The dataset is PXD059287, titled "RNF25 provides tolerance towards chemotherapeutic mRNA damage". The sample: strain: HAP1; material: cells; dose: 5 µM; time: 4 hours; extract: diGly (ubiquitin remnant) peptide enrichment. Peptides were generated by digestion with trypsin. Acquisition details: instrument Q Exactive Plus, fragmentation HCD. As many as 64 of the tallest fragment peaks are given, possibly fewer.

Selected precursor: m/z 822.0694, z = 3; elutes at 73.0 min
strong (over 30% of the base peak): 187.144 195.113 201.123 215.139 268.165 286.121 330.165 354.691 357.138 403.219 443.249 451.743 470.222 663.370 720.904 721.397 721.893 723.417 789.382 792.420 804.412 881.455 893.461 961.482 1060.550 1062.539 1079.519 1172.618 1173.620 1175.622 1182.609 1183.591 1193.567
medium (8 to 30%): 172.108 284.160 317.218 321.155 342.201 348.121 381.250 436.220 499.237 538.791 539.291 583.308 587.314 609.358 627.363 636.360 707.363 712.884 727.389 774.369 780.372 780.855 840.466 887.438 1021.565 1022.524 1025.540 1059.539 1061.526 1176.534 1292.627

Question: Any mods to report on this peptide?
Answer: Negative.

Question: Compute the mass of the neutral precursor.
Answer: First m/z − 1.00728, then × 3: 2463.186 Da.

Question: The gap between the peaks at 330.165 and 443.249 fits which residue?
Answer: Between the peaks lies a gap of 113.084, matching leucine or isoleucine (L/I), for which the residue mass is 113.084.

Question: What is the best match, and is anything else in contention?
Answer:
  TLDLLAMEPGMVNGETESSTAGLK [99%]

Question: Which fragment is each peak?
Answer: a2 (187.144); b2 (215.139); PGM internal (286.121); y3 (317.218); b3 (330.165); LDL internal (342.201); b4 (443.249); b6-H2O (609.358); b6 (627.363); y7 (663.370); y16-H2O++ (780.372); y16-NH3++ (780.855); y16++ (789.382); y8 (792.420); b8 (887.438); y9 (893.461); y11-H2O (1061.526); y11 (1079.519); y12-NH3 (1176.534); y12 (1193.567); y13 (1292.627)

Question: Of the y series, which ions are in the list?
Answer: y3, y7, y8, y9, y11, y12, y13 and y16.